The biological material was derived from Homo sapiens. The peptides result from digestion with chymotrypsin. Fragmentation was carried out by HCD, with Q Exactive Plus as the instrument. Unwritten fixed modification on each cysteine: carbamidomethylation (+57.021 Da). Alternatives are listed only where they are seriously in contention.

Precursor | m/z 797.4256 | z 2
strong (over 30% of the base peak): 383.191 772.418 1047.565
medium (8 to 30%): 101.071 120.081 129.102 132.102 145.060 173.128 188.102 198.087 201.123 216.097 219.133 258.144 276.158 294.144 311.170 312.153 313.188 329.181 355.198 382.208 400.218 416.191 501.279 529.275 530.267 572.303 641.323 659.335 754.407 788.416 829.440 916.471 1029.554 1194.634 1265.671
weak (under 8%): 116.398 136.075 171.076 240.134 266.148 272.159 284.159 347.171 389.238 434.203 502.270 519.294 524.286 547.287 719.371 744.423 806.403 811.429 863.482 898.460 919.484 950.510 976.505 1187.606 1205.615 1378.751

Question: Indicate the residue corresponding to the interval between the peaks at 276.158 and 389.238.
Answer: The observed gap, 113.080, agrees with the residue mass of leucine or isoleucine (L/I), 113.084.

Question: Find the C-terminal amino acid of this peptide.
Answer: Leucine or isoleucine (L/I).

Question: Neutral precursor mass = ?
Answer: The expression (m/z − 1.00728) × 2 evaluates to 1592.837 Da.

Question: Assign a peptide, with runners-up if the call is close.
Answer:
* QSIAFPSKTSASIGSL (very high)

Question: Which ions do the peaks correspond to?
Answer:
101.071 a1
120.081 Imm-F
132.102 y1
145.060 internal GS
188.102 a2
198.087 b2-H2O
201.123 y2-H2O
216.097 b2
219.133 y2
258.144 y3-H2O
272.159 internal SIA
276.158 y3
311.170 b3-H2O
312.153 b3-NH3
313.188 internal PSK
329.181 b3
382.208 b4-H2O
383.191 b4-NH3
389.238 y4
400.218 b4
519.294 a5
529.275 b5-H2O
547.287 b5
572.303 internal PSKTSA
788.416 precursor-H2O++
863.482 y9
950.510 y10
1187.606 b12-H2O
1194.634 y12
1205.615 b12
1265.671 y13
1378.751 y14

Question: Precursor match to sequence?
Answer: Against the calculated m/z of 797.4278, the error is -2.7 ppm.